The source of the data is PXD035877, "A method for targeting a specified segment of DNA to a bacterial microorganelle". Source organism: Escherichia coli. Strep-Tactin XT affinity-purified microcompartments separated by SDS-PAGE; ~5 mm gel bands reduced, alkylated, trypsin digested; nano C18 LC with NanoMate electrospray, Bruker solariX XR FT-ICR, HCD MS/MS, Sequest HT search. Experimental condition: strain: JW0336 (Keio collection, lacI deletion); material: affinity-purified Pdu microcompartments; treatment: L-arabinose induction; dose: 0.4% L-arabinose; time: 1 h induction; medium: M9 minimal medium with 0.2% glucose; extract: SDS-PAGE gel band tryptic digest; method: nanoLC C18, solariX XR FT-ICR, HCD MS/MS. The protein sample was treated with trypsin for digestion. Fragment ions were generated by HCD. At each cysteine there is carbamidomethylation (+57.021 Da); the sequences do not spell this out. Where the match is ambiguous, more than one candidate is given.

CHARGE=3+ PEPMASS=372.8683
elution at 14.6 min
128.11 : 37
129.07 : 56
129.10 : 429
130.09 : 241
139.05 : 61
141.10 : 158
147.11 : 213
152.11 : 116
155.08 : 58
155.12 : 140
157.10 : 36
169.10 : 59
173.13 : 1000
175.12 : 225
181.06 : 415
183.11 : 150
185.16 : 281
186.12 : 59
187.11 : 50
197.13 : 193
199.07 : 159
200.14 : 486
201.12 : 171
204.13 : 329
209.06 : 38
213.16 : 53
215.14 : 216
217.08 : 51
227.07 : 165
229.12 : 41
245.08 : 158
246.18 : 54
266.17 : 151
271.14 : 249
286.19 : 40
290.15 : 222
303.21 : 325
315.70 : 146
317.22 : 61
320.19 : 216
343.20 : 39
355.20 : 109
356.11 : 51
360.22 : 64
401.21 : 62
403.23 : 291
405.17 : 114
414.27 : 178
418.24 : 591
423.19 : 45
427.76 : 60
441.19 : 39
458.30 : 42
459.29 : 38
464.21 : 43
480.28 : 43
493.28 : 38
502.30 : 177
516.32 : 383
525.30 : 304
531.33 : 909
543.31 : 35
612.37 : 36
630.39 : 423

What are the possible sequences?
EDEIVIDRK
Probability: 99%

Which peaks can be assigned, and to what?
129.10 is y_1-H2O; 130.09 is y_1-NH3; 147.11 is y_1; 152.11 is y_2 2+; 217.08 is a_2; 227.07 is b_2-H2O; 245.08 is b_2; 266.17 is y_4 2+; 286.19 is y_2-NH3; 303.21 is y_2; 315.70 is y_5 2+; 356.11 is b_3-H2O; 401.21 is y_3-NH3; 418.24 is y_3; 427.76 is y_7-H2O 2+; 531.33 is y_4; 630.39 is y_5

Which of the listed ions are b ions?
b2.